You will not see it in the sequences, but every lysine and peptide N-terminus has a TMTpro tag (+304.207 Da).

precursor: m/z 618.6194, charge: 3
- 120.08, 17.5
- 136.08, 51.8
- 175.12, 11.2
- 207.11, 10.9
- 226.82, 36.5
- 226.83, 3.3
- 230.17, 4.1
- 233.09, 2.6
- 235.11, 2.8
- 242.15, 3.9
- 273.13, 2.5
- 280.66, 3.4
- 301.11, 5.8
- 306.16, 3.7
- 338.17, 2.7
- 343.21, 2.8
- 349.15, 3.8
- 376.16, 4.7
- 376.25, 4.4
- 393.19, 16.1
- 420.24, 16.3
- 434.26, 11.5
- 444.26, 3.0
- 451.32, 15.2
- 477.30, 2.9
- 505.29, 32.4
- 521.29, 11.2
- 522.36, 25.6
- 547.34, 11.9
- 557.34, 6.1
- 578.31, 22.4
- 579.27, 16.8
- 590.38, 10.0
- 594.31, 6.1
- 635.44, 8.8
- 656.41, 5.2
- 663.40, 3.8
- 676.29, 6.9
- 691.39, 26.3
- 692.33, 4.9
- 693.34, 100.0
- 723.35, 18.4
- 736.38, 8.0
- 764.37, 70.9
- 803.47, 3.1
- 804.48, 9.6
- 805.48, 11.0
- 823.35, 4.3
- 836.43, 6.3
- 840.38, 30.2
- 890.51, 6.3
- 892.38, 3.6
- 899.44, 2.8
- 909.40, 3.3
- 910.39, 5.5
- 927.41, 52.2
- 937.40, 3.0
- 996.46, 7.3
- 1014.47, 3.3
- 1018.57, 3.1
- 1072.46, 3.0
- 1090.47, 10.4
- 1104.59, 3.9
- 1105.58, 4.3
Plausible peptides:
1. DTGDAYSFNWSMR (99%)
Elemental formula: C75[13C]7H117N19[15N]2O26S
Monoisotopic mass: 1852.8375 Da
Intensity explained: 61%
Backbone bonds with an ion: 11 of 12
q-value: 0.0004
Observed mass: 1852.836 Da
Residues the ladder does not order: F8-N9
Interpreted peaks: b4 = 693.34; b5 = 764.37; y7 = 927.41; Imm-Y = 136.08; y6 = 840.38; b3 = 578.31; Imm-F = 120.08; y4 = 579.27; b1 = 420.24; y3 = 393.19; b2 = 521.29; y1 = 175.12; int AY-CO = 207.11; y8 = 1090.47; a5 = 736.38; b7-H2O = 996.46; y5-NH3 = 676.29; y7-NH3 = 910.39; y3-NH3 = 376.16; y6-NH3 = 823.35; int SFN = 349.15; y2 = 306.16; y7-H2O = 909.40; b7 = 1014.47; y8-H2O = 1072.46; int AY = 235.11
Likely interfering peptide: ESGIIQGDLIAK (3+), giving y1 = 451.32; y2 = 522.36; y3 = 635.44; b4 = 691.39; b5 = 804.48; b8 = 1104.59

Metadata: The protease used was trypsin. MS instrument: Orbitrap Fusion Lumos.